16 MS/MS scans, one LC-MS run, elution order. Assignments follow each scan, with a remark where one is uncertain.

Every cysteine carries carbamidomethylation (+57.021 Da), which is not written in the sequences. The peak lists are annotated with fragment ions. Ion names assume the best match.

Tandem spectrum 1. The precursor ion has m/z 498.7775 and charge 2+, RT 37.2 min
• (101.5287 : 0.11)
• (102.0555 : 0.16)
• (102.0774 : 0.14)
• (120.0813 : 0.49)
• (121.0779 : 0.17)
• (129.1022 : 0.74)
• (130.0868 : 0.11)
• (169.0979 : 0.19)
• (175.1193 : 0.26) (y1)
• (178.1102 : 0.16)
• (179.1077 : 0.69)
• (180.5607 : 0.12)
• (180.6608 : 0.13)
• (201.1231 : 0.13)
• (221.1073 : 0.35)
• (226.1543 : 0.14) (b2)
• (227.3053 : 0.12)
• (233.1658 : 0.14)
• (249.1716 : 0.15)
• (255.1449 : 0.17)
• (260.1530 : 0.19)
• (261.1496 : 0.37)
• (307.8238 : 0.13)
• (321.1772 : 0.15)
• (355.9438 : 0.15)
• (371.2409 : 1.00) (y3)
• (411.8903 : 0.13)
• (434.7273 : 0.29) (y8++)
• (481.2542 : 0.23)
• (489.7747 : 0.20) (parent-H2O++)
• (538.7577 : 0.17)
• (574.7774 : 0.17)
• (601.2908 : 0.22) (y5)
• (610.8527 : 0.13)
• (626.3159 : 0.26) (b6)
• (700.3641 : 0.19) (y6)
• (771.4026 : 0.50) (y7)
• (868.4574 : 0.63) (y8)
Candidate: KPAVDDPVR (99%)

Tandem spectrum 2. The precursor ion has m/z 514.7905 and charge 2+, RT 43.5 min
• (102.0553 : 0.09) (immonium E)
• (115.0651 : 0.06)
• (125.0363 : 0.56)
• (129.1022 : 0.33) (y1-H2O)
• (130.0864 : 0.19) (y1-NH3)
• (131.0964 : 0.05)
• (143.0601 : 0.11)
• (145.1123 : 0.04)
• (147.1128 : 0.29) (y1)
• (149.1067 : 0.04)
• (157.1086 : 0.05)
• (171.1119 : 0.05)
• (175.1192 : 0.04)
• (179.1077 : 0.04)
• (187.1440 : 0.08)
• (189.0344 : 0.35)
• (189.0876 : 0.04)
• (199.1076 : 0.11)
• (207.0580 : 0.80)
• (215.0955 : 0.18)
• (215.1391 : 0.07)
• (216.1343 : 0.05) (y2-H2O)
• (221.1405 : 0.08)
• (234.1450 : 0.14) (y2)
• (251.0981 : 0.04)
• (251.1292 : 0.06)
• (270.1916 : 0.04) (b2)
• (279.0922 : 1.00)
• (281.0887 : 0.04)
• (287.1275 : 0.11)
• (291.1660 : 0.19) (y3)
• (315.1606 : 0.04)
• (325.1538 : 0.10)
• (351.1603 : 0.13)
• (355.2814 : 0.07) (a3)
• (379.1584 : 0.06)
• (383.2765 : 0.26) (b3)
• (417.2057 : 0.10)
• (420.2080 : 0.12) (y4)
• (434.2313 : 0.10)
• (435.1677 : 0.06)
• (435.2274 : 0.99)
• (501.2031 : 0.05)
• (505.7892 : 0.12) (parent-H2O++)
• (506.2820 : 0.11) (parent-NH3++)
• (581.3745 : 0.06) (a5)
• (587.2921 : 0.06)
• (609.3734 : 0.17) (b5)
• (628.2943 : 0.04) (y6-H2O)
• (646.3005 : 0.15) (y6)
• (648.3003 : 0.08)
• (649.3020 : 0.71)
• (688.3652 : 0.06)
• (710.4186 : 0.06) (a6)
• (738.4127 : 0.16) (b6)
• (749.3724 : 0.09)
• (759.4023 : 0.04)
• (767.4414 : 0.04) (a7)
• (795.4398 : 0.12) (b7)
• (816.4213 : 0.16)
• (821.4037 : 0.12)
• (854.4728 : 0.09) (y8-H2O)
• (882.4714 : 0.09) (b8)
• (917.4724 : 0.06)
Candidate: RLIPEEGSK (99%)
Protein match: Lipoxygenase (LOC112292633, A9U1H4)
Apparently also in the isolation window: ITGAANEVAGK, charge 2, m/z 515.78; its peaks: 215.1391: b2, 688.3652: y7, 759.4023: y8, 816.4213: y9, 917.4724: y10

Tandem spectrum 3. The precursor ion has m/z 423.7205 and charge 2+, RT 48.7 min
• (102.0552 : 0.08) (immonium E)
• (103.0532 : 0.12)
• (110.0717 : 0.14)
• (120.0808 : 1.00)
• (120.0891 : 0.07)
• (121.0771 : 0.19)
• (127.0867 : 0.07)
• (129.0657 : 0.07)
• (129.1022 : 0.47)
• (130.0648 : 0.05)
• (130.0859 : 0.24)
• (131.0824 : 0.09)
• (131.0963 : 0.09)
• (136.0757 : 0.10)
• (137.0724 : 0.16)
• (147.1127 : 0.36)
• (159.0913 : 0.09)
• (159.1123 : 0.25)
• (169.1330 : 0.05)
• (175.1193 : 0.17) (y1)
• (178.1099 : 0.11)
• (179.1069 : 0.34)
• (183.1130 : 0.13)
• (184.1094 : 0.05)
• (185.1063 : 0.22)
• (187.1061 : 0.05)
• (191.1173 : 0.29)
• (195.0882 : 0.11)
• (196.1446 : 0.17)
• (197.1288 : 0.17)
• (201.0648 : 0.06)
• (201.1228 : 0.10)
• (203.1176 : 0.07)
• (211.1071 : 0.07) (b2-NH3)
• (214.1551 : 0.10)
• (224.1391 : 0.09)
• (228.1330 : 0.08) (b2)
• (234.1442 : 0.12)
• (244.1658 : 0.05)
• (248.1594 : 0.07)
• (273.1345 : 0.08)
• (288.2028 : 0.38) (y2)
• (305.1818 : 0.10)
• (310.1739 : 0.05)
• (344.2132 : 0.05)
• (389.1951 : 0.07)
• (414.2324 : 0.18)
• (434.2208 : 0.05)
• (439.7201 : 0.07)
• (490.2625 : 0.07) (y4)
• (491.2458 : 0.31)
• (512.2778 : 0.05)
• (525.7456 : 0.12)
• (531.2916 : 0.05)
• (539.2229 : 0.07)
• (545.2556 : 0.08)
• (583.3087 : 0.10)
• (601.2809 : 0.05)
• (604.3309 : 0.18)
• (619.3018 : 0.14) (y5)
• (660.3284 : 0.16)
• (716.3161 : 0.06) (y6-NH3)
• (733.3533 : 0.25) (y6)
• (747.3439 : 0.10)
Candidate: LNESDIR (90%)

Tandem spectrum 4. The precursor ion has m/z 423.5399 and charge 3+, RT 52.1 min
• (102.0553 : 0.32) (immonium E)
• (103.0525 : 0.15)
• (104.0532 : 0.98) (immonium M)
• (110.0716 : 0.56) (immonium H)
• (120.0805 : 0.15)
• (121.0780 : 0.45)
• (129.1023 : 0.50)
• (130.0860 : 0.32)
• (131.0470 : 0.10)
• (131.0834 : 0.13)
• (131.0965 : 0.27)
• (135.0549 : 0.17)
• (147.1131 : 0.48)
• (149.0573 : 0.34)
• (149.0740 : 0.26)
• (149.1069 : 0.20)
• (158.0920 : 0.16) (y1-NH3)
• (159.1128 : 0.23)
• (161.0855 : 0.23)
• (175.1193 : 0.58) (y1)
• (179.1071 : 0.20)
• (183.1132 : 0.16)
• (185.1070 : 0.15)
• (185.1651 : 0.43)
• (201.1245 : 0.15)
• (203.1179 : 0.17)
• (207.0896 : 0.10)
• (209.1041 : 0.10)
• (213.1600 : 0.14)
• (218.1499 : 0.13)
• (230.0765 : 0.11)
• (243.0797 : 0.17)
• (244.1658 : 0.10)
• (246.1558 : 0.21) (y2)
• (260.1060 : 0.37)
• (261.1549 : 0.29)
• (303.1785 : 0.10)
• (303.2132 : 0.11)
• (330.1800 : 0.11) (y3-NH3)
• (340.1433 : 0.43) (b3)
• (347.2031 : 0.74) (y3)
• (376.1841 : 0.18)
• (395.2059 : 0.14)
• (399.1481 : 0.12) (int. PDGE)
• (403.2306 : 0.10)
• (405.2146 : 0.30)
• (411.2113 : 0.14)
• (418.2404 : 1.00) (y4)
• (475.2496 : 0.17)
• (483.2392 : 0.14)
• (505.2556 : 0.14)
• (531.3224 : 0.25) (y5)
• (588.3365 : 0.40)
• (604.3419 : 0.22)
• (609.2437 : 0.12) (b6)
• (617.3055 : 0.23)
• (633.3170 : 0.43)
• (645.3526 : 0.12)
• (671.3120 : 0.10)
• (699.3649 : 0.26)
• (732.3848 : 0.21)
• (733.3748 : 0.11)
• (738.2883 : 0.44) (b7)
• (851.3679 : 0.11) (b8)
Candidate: MAHPDGELATAR (99%)

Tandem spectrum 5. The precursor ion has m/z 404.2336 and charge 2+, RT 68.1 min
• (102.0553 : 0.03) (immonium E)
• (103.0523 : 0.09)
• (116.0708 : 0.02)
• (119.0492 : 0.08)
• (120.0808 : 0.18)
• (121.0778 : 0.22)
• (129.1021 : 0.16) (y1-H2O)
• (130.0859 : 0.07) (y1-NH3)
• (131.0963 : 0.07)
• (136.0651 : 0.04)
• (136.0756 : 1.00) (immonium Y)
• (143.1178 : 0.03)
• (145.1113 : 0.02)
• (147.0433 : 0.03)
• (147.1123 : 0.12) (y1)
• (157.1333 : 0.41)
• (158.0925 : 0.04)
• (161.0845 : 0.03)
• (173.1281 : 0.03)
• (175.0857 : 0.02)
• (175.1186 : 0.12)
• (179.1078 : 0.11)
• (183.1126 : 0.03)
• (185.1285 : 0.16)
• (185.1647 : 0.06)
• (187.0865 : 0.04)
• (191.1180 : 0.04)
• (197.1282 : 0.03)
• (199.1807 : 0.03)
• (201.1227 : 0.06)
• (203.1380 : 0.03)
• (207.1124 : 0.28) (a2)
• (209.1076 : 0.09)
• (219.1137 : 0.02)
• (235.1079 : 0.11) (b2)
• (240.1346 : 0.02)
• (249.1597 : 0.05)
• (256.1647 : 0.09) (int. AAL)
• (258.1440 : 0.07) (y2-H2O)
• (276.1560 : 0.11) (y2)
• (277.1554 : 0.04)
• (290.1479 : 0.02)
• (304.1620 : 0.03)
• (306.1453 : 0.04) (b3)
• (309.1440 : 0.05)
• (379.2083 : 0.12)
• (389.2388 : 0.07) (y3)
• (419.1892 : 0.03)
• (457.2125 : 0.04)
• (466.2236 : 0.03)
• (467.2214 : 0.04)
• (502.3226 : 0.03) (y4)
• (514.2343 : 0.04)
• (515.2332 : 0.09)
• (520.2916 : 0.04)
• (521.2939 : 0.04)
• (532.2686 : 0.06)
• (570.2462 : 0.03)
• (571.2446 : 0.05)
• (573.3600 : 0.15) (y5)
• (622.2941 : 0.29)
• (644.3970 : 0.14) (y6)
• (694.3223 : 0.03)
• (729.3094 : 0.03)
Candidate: YAALIEK (99%)
Protein match: L-ascorbate peroxidase (LOC112273380, Q8GU36)

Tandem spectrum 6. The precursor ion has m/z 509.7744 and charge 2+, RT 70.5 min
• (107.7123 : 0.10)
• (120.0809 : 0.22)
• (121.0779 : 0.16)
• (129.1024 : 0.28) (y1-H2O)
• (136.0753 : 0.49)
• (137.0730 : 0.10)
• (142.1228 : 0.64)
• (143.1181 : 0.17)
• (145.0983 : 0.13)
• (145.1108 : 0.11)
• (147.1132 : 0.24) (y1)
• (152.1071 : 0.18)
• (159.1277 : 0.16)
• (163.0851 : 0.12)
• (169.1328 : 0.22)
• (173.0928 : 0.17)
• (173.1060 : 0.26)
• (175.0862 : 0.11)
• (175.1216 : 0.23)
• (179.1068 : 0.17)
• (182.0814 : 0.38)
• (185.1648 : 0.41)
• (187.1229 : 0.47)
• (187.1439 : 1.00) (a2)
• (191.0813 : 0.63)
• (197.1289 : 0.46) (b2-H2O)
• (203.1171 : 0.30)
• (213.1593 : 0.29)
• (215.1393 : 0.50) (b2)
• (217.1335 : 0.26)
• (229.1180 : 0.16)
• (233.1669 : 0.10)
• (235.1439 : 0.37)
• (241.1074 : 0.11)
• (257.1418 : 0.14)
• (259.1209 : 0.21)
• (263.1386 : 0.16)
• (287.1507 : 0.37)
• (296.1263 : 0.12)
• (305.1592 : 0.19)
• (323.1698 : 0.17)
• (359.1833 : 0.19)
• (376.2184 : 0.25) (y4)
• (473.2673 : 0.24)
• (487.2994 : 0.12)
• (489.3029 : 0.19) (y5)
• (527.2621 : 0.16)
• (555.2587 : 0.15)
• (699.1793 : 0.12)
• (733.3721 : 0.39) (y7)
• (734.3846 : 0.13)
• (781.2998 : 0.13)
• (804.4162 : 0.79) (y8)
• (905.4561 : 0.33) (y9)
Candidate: LTADEIAASK (99%)
Protein match: Cyclohexanone monooxygenase (LOC112295402, A0A2K1J202)

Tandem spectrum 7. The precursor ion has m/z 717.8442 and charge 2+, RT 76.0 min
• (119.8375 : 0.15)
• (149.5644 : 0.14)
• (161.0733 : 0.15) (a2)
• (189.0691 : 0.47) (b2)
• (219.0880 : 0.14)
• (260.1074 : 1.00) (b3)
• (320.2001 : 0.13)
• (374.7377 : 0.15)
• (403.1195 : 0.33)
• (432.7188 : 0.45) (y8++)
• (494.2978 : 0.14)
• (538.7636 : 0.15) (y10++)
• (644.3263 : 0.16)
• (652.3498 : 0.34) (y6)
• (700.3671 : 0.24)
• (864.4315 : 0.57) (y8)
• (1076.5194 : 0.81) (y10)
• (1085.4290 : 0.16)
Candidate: GMAVPDPDSPHGVR (90%)

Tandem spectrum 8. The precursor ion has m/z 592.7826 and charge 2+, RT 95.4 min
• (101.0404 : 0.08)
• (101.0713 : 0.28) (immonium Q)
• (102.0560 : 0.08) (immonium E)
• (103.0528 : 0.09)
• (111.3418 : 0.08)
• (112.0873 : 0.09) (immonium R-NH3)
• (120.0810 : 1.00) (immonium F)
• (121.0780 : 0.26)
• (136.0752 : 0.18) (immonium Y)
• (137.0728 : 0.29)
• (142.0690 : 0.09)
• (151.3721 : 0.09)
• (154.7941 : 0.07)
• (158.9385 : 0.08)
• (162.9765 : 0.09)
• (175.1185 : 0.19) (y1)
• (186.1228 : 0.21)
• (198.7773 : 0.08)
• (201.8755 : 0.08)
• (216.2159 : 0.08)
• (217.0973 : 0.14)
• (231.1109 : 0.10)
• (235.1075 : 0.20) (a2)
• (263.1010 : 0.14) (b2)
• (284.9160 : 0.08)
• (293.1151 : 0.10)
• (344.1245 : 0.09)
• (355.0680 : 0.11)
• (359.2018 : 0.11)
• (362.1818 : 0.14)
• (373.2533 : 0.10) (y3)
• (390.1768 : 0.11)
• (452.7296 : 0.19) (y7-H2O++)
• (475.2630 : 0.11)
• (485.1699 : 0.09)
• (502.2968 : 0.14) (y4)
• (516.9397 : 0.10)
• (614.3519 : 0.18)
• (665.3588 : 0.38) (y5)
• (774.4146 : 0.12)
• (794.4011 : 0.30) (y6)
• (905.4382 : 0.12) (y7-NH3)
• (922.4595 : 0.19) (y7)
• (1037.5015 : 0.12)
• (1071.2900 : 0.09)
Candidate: FDQEYEVVR (99%)
Protein match: peptidylprolyl isomerase (LOC112288710, A0A7I4A568)

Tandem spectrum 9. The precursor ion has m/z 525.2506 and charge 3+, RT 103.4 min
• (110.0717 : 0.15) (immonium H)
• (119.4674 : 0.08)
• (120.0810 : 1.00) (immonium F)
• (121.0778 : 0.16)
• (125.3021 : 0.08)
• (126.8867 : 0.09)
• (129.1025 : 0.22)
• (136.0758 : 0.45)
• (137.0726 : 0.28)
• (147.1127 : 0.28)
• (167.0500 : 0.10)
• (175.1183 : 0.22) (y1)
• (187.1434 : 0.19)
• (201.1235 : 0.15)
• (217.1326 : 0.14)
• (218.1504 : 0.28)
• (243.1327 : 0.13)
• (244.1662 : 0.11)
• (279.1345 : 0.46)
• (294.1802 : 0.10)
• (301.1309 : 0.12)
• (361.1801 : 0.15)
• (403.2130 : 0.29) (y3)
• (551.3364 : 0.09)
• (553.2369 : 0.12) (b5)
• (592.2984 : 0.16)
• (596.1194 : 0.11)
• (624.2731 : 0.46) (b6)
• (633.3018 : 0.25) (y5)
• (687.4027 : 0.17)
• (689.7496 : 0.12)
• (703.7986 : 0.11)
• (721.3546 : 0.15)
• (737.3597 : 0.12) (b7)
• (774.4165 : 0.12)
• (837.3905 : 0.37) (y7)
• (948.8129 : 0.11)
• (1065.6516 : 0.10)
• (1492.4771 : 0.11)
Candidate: HNTAEALGFTEPMR (90%)
Protein match: argininosuccinate lyase (LOC112295280, A0A2K1J0X5)

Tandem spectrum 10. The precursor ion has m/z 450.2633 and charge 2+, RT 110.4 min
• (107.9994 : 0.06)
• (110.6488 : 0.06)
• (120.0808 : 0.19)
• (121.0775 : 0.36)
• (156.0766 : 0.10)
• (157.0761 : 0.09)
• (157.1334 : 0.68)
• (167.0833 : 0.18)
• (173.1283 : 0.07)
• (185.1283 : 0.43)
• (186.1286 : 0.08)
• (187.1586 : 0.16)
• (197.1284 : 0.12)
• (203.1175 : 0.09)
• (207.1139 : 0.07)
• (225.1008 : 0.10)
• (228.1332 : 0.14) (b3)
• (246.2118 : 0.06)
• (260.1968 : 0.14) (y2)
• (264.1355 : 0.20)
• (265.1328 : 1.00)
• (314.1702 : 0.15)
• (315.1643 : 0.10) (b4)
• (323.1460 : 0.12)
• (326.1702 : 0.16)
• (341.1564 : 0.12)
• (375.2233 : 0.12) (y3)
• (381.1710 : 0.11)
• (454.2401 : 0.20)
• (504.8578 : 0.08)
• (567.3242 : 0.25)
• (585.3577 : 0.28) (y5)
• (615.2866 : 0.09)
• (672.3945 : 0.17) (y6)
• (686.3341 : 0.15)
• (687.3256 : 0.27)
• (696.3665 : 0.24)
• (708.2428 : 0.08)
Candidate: GGLSPIDLK (90%)

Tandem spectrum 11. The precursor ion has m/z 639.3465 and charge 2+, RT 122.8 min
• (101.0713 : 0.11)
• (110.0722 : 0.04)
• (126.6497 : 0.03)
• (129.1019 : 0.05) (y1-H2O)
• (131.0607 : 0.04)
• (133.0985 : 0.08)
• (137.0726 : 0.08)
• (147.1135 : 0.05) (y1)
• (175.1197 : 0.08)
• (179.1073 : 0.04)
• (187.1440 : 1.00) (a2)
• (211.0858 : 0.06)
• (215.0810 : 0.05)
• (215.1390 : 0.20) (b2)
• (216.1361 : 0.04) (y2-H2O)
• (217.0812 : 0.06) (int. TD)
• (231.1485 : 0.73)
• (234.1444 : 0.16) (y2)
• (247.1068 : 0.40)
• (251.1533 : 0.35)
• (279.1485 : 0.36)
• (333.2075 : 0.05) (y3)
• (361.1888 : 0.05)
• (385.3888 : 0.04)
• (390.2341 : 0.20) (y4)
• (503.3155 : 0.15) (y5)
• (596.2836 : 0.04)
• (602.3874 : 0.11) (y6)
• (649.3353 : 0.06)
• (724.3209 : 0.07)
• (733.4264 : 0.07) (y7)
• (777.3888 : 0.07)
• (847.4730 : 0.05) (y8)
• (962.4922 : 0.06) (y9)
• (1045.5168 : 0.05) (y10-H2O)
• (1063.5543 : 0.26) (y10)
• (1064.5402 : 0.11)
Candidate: TLTDNMVIGVSK (90%)

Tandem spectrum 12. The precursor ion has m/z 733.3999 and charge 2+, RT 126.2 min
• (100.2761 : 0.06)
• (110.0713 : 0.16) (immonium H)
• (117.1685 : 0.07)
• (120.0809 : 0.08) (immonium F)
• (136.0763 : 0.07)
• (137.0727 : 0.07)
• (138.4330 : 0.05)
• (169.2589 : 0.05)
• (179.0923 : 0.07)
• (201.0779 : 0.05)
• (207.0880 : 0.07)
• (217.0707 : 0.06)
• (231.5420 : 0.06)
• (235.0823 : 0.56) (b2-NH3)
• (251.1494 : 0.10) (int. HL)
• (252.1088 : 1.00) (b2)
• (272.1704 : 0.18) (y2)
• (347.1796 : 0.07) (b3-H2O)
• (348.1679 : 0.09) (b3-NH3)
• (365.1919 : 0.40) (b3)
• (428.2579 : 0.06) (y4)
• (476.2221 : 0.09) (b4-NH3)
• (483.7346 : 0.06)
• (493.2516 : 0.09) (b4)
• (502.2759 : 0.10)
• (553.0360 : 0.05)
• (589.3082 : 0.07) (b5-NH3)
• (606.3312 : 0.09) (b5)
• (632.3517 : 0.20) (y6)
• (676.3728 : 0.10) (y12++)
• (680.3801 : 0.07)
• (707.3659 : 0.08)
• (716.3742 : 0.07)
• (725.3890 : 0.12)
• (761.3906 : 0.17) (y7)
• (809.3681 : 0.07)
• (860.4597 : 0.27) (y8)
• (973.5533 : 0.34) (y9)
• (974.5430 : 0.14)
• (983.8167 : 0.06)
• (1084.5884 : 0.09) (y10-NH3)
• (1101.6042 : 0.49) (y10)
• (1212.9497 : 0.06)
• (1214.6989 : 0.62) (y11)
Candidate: NHLQLVEGFGVPR (99%)

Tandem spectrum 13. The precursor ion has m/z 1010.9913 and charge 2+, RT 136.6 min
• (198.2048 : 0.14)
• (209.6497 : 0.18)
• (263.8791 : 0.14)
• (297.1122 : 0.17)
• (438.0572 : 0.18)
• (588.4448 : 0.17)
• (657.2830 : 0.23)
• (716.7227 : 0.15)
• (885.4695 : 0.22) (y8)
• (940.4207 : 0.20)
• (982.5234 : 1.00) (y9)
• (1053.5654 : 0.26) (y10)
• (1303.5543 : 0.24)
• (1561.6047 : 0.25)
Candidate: MPADYNIYAPPPVTETNK (60%); alternatively another sequence or form (40%)

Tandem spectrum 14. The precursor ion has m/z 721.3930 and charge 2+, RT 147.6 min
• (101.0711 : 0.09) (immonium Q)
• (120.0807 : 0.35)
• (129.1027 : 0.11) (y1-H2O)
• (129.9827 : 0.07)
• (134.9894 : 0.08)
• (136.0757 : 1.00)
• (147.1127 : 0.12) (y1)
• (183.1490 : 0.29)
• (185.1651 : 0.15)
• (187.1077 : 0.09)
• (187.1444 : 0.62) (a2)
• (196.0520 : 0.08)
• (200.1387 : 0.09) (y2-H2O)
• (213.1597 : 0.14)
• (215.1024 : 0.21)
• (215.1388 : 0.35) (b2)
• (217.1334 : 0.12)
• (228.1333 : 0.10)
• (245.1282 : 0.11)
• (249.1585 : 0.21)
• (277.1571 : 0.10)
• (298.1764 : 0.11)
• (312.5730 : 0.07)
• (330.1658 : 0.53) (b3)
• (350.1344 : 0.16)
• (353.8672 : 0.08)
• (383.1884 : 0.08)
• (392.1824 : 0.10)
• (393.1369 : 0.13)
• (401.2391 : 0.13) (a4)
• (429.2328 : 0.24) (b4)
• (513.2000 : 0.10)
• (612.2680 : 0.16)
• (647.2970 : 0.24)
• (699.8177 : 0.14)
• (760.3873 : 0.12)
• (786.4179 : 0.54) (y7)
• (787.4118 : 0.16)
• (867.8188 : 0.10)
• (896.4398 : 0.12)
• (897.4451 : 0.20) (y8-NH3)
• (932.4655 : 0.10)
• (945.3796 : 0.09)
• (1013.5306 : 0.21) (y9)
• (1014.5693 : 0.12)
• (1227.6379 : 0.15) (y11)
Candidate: TLDVVQPVADWAK (90%)
Protein match: NAD-dependent epimerase/dehydratase domain-containing protein (LOC112280526, A0A7I4DCI4)

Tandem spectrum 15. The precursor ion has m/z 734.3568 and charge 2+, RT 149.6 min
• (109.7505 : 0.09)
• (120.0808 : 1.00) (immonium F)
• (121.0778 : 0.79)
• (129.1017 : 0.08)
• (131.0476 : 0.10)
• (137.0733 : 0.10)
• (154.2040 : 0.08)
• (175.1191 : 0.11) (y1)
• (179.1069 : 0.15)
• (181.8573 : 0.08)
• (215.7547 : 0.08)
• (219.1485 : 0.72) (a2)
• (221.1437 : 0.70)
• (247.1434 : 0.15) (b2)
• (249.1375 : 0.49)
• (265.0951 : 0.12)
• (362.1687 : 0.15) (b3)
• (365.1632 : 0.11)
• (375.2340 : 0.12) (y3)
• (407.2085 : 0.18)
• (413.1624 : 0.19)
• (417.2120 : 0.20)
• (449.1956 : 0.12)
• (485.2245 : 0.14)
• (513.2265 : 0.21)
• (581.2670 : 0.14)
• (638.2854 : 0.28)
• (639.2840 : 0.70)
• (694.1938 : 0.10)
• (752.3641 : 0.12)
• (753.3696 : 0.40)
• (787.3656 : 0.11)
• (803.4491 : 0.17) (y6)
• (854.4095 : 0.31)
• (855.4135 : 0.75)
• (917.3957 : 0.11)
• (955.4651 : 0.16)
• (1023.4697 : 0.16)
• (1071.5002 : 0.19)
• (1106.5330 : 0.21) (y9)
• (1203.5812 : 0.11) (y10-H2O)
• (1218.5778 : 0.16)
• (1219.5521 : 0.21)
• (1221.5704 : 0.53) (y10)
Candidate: FVDTSDEWISLR (90%)
Protein match: beta-ketoacyl-[acyl-carrier-protein] synthase III (LOC112279191, A0A7I4D3Q3)

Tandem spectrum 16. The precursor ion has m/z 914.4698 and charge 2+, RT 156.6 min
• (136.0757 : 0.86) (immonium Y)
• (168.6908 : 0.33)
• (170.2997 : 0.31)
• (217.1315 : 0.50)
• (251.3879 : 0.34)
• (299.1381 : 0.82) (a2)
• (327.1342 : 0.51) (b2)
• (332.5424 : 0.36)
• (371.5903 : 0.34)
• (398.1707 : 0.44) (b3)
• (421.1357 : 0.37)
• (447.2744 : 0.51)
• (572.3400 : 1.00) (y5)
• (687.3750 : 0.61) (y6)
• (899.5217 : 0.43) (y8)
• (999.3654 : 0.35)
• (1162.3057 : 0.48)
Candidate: YYAAESMLVLDPVTQK (90%)
Protein match: Divinyl chlorophyllide a 8-vinyl-reductase, chloroplastic (LOC112284586, A9SY59)

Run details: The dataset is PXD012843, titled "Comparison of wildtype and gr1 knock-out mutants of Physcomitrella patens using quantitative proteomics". Organism(s): Physcomitrium patens. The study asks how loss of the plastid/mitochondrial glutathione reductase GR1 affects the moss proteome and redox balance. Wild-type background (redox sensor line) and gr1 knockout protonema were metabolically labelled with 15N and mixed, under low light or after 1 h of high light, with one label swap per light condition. Conditions of this sample: material: protonema; treatment: low light; mixed genotypes: wild type background (plastid roGFP2 sensor line) and gr1 knockout. The proteins had been digested by trypsin. Fragment spectra were generated by HCD and measured on Q Exactive.